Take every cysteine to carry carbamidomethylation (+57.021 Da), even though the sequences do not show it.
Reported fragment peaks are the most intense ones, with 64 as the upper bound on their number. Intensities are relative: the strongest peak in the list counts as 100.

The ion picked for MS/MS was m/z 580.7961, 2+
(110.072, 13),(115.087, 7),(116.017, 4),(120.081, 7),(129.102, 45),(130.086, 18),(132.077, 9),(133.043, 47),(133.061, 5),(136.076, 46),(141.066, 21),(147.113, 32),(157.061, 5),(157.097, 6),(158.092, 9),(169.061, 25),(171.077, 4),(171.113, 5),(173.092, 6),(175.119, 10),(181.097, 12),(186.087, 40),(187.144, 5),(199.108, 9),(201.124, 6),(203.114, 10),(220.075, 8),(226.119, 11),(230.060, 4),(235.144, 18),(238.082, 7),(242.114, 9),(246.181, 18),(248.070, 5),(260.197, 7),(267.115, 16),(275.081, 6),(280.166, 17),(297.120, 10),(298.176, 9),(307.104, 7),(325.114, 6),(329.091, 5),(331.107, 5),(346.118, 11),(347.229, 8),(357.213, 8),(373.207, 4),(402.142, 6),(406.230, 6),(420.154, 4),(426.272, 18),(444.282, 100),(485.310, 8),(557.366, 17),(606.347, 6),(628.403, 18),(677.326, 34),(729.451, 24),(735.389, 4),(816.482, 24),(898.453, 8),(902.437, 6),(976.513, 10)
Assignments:
y1 147.113
y4 406.230
y6 606.347
y7 735.389
y8 898.453
y1-H2O 129.102
y1-NH3 130.086
y2-NH3 201.124
a2 235.144
imm(Y) 136.076
Best candidate: VYYETVSTAK 99%
Monoisotopic mass: 1159.5761 Da
Bond coverage: 5 of 9
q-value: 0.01
Observed mass: 1159.578 Da

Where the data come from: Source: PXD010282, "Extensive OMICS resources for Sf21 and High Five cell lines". Species in the dataset: Spodoptera frugiperda and Trichoplusia ni. Proteins were cut into peptides with trypsin. The peak lists were processed by MaxQuant, which moves fragments of known charge to their 1+ m/z.